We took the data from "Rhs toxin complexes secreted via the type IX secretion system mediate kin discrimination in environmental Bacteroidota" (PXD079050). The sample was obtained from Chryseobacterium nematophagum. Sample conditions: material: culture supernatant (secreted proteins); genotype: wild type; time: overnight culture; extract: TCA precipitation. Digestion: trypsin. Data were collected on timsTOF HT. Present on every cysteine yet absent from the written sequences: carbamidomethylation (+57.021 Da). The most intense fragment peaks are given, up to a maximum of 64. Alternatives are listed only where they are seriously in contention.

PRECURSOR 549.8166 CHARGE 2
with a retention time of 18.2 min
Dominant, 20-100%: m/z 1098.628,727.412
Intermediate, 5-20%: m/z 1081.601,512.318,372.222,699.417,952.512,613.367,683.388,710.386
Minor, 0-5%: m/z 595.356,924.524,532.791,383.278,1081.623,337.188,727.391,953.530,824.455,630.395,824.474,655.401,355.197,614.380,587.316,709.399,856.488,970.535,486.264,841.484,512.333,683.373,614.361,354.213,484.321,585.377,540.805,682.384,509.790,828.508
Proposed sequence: RIIETNPQK, 0.99
Mods: none
Monoisotopic mass: 1097.6193 Da
Precursor error: -0.6 ppm
Bond coverage: 6 of 8
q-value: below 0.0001
Source protein: Uncharacterized protein (D1632_11755, A0A3M7L6F0)
Location: 242-250
Species: Chryseobacterium nematophagum
Order not fixed by the main ion series: R1-I3
Peak assignments: y3-H2O at 354.213, y3-NH3 at 355.197, y3 at 372.222, b3 at 383.278, a4 at 484.321, y4 at 486.264, b4 at 512.318, parent-H2O^2 at 540.805, y5 at 587.316, b5-H2O at 595.356, b5 at 613.367, a6 at 699.417, b6-H2O at 709.399, b6-NH3 at 710.386, b6 at 727.412, b7 at 824.455, y8-H2O at 924.524, b8 at 952.512, parent at 1098.628